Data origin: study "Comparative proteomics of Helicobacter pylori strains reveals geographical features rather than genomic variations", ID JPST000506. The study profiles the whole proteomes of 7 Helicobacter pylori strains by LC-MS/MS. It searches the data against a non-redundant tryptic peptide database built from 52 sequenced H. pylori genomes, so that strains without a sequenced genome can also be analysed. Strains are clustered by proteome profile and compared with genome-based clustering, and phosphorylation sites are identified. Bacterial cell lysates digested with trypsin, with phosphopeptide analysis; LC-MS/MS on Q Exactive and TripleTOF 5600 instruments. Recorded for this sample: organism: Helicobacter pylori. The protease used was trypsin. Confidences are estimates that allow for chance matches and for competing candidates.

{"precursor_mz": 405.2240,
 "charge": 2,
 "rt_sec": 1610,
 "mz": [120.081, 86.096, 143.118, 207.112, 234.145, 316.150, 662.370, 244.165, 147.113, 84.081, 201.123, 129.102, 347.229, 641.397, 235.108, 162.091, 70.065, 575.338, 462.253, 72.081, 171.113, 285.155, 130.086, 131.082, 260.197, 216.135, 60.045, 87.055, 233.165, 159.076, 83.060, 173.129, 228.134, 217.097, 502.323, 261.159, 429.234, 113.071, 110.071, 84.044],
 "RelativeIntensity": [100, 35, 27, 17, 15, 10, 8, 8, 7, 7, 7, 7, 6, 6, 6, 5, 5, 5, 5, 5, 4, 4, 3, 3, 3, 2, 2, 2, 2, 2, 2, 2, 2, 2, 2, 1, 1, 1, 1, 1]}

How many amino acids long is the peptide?
7 residues in total.

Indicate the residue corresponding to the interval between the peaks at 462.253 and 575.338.
The observed gap, 113.085, agrees with the residue mass of leucine or isoleucine (L/I), 113.084.

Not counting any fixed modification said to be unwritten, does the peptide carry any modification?
Modifications to report: none.

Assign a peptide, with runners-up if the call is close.
FSLDISK
ID confidence: very strong, 99%

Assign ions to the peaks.
147.113,y1 +K
234.145,y2 +S
347.229,y3 +I
462.253,y4 +D
575.338,y5 +L
662.370,y6 +S
235.108,b2 +FS
129.102,y1-H2O
130.086,y1-NH3
216.135,y2-H2O
217.097,b2-H2O
207.112,a2
173.129,internal SL-CO
201.123,internal SL
316.150,internal SLD
429.234,internal SLDI
60.045,Imm-S
84.081,Imm-K-NH3
86.096,Imm-L/I
120.081,Imm-F

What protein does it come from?
UvrABC system protein A (uvrA, P56474, Helicobacter pylori), residues 288 to 294.

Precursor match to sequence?
Calculation gives m/z 405.2238, hence an error of +0.5 ppm.